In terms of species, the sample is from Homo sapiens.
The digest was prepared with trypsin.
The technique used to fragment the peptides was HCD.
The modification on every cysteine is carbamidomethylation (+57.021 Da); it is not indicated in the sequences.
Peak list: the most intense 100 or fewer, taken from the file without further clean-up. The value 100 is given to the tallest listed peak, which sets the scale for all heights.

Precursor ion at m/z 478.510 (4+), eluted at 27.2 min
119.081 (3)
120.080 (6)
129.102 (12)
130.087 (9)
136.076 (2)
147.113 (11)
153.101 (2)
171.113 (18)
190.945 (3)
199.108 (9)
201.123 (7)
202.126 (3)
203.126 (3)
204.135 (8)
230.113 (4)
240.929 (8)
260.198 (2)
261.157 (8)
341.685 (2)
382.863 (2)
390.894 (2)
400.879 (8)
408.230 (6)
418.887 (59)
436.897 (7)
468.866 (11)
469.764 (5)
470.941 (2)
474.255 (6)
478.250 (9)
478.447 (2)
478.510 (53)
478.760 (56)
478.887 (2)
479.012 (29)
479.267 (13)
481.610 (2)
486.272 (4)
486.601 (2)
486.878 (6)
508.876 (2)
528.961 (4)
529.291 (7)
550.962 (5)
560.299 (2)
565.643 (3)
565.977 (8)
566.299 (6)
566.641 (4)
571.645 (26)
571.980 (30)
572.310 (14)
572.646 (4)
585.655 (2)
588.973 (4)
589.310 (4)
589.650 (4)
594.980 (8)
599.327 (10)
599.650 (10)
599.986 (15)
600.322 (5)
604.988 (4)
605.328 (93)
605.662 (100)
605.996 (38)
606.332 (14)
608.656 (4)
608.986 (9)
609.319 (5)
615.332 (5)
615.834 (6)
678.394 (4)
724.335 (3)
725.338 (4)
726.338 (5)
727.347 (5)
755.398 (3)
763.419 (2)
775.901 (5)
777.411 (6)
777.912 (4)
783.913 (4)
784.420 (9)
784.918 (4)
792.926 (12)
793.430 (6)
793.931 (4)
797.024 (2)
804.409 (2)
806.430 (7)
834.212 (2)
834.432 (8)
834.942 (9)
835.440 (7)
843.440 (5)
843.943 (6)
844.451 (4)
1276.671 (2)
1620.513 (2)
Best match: PTQQARPTVIRWSEGGK
ID confidence: 99%
Formula: C83H135N27O25
Calculated monoisotopic mass: 1910.0122 Da
Neutral mass: 1910.011 Da
Residues whose order the peaks leave open: A5-R6, P7-E14
Peak identities: 147.11 is y1, 204.14 is y2, 261.16 is y3, 615.33 is y11^2, 486.27 is y13^3, 792.93 is y14^2, 528.96 is y14^3, 571.65 is y15^3, 605.33 is y16^3, 199.11 is b2, 341.69 is b6^2, 550.96 is b14^3, 588.97 is b16^3, 129.10 is y1-H2O, 130.09 is y1-NH3, 230.11 is y5-H2O^2, 784.42 is y14-NH3^2, 171.11 is a2, 474.26 is p-NH3^4, 478.51 is p^4, 478.76 is p^4 isotope, 479.01 is p^4 2nd isotope, 479.27 is p^4 3rd isotope, 529.29 is y14^3 isotope, 571.98 is y15^3 isotope, 572.31 is y15^3 2nd isotope, 572.65 is y15^3 3rd isotope, 589.31 is b16^3 isotope, 589.65 is b16^3 2nd isotope, 605.66 is y16^3 isotope, 606.00 is y16^3 2nd isotope, 606.33 is y16^3 3rd isotope, 615.83 is y11^2 isotope, 784.92 is y14-NH3^2 isotope, 793.43 is y14^2 isotope, 793.93 is y14^2 2nd isotope